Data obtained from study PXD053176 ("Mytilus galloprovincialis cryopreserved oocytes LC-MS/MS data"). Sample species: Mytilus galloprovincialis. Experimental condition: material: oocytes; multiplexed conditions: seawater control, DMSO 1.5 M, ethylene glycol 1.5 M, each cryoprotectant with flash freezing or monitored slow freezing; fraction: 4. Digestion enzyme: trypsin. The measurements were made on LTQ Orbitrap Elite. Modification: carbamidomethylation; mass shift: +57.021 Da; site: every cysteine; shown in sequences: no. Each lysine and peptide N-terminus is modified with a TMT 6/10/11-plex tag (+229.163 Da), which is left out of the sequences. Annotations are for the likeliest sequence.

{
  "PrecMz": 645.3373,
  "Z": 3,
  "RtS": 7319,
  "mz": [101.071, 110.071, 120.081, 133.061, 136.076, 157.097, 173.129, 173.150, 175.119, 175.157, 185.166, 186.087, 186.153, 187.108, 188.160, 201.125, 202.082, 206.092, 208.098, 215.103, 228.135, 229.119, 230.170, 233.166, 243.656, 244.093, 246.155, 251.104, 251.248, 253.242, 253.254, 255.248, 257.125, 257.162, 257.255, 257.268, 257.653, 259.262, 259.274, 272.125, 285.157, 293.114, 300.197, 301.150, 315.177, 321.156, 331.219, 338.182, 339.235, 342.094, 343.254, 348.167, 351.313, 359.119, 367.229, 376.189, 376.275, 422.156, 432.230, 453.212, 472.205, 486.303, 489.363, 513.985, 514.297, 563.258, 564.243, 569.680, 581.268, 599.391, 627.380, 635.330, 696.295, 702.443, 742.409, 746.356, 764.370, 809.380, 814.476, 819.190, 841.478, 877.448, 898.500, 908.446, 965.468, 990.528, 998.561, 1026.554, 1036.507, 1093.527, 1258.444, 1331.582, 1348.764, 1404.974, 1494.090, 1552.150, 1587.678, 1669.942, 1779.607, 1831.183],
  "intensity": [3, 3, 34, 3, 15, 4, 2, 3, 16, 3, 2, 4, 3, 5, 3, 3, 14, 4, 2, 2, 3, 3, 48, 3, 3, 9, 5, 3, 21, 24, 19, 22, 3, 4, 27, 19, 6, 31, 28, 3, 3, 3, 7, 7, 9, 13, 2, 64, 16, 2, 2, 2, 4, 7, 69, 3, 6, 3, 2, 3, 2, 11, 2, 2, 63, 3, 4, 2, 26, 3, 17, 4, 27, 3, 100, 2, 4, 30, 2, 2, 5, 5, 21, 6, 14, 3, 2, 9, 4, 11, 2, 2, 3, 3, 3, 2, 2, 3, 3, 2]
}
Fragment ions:
  175.119 y1 +R
  338.182 y2 +Y
  453.212 y3 +D
  581.268 y4 +Q
  696.295 y5 +D
  809.380 y6 +I
  908.446 y7 +V
  965.468 y8 +G
  1036.507 y9 +A
  1093.527 y10 +G
  367.229 b1 +H
  514.297 b2 +F
  257.653 b2^2
  627.380 b3 +I
  742.409 b4 +D
  841.478 b5 +V
  898.500 b6 +G
  1026.554 b8 +AG
  321.156 y2-NH3
  563.258 y4-H2O
  564.243 y4-NH3
  339.235 a1
  486.303 a2
  599.391 a3
  998.561 a8
  157.097 internal VG
  186.087 internal GAG
  187.108 internal DV-CO
  201.125 internal ID-CO
  215.103 internal DV
  228.135 internal VGA
  229.119 internal ID
  244.093 internal DQ
  272.125 internal DVG
  285.157 internal VGAG
  359.119 internal DQD
  376.189 internal FID
  472.205 internal IDQD
  101.071 Imm-Q
  110.071 Imm-H
  120.081 Imm-F
  136.076 Imm-Y
  230.170 tag ion
Rank 1: HFIDVGAGVIDQDYR
Est. probability: 99%
Mods: only the fixed ones
Chemical formula: C84[13C]4H133N22[15N]O26
Calculated mass: 1932.9897 Da
Precursor error: +0.2 ppm
Bonds covered: 14 of 14
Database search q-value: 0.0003